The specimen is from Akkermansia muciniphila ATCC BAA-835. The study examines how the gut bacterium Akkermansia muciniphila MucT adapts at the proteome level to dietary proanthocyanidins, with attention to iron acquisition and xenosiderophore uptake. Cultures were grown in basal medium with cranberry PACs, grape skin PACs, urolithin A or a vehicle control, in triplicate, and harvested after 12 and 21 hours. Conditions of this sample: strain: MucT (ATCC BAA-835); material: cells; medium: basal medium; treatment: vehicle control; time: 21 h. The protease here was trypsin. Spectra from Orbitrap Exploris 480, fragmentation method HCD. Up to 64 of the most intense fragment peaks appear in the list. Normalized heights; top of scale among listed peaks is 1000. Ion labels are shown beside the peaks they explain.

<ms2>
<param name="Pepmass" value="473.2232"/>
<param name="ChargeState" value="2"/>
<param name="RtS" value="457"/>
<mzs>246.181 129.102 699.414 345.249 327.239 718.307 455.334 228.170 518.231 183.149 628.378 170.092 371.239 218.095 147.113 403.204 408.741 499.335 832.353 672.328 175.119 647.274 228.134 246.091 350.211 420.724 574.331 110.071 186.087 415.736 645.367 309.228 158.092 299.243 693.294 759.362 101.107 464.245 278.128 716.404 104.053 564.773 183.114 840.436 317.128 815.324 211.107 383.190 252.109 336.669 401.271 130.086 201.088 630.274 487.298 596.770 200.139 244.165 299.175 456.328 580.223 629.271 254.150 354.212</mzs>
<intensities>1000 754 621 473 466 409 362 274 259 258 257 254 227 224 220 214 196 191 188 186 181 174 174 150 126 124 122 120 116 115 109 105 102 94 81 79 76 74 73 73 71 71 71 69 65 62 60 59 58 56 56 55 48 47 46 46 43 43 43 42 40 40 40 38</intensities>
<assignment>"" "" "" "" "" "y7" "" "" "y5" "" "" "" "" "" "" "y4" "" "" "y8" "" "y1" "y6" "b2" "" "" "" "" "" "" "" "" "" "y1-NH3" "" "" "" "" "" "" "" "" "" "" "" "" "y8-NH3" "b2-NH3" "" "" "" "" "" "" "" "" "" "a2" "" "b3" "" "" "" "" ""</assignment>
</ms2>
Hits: {"LNAEDGGNR": "confident"}
Mods: none; Elemental formula: C36H60N14O16; Calculated monoisotopic mass: 944.4312 Da; Error: +0.7 ppm; Matched intensity: 18%; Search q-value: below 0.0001; From protein: site-specific DNA-methyltransferase (adenine-specific) (Amuc_1521, B2ULF5); Organism: Akkermansia muciniphila; Neutral mass: 944.432 Da; Order not fixed by the main ion series: G6-N8
Likely co-fragmented peptide: NMAEKPVR/2 at m/z 472.75, with b2 246.091, b3 317.128, y3 371.239, y4 499.335, y5 628.378, y6 699.414